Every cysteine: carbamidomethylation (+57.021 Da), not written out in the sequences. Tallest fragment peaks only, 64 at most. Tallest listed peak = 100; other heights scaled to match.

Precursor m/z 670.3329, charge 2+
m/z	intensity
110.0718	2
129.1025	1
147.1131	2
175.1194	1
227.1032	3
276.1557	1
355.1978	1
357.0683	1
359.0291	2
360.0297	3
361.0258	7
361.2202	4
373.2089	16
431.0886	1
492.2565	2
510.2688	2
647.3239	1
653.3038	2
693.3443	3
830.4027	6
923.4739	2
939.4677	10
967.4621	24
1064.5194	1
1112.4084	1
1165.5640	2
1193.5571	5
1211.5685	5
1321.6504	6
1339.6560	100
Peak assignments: 110.0718 immonium H | 129.1025 a2 | 147.1131 y1 | 276.1557 y2 | 355.1978 y3-H2O | 373.2089 y3 | 492.2565 y4-H2O | 510.2688 y4 | 647.3239 y5 | 693.3443 b6 | 830.4027 b7 | 939.4677 a8 | 967.4621 b8 | 1064.5194 b9 | 1165.5640 y9-H2O | 1193.5571 b10 | 1339.6560 precursor
Best match: GVNRHEHHPEK - confident
PTMs: none
Monoisotopic mass: 1338.6541 Da
Intensity explained: 82%
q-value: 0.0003
Precursor neutral mass: 1338.651 Da
Residues the ladder does not order: G1-E6

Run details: organism=Enterobacter cloacae. Conditions of this sample: strain: ATCC 23355; material: cell lysate; extract: streptavidin enrichment of click-labelled proteins. The protease here was trypsin. The experiment used Q Exactive Plus as its mass spectrometer. These are deconvoluted peaks, so an ion of higher charge, the precursor included, can appear at its 1+ m/z.